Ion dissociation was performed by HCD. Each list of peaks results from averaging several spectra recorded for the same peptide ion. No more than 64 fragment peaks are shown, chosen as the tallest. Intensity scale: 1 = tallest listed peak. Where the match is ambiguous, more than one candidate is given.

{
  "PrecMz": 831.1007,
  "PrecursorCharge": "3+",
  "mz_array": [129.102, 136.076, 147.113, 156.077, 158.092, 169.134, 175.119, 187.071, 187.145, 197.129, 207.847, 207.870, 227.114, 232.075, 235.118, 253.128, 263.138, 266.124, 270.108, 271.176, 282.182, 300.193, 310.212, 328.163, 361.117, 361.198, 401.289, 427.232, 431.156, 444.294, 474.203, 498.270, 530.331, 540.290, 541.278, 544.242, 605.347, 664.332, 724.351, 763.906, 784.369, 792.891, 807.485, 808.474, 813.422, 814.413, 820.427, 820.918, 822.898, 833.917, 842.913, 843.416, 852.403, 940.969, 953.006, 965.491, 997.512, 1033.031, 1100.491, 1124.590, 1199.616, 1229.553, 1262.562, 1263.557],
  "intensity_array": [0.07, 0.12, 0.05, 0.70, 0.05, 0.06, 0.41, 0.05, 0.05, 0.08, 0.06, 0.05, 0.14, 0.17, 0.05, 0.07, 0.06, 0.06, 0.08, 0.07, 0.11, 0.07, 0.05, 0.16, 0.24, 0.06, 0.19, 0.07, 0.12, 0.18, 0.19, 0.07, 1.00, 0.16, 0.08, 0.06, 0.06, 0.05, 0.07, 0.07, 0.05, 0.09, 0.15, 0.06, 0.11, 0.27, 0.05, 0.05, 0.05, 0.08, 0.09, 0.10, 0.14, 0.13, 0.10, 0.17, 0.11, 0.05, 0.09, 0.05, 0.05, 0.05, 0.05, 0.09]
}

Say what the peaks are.
| m/z | ion |
|---|---|
| 156.077 | y1 |
| 227.114 | y2 |
| 232.075 | b2 |
| 310.212 | int PVI |
| 328.163 | y3 |
| 361.117 | b3 |
| 427.232 | y4 |
| 474.203 | b4 |
| 498.270 | y5 |
| 664.332 | b11++ |
| 724.351 | b6 |
| 763.906 | y14++ |
| 807.485 | y8 |
| 833.917 | b14-H2O++ |
| 842.913 | b14++ |
| 843.416 | b14++ isotope |
| 852.403 | b7 |
| 940.969 | b16++ |
| 953.006 | y17++ |
| 965.491 | b8 |
| 997.512 | b17++ |
| 1033.031 | b18++ |
| 1124.590 | b20-NH3++ |
| 1199.616 | b10 |

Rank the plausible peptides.
AC[+57.0215]ELIHQLPHQQQTPVIAVTAH
Certainty: 0.99
Lower-ranked matches: nothing close

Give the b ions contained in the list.
b2, b3, b4, b6, b7, b8, b10, b11, b14, b16, b17 and b18.

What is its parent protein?
Signal transduction histidine-protein kinase BarA (barA, P0AEC5), residues 729 to 750.

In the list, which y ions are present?
y1, y2, y3, y4, y5, y8, y14 and y17.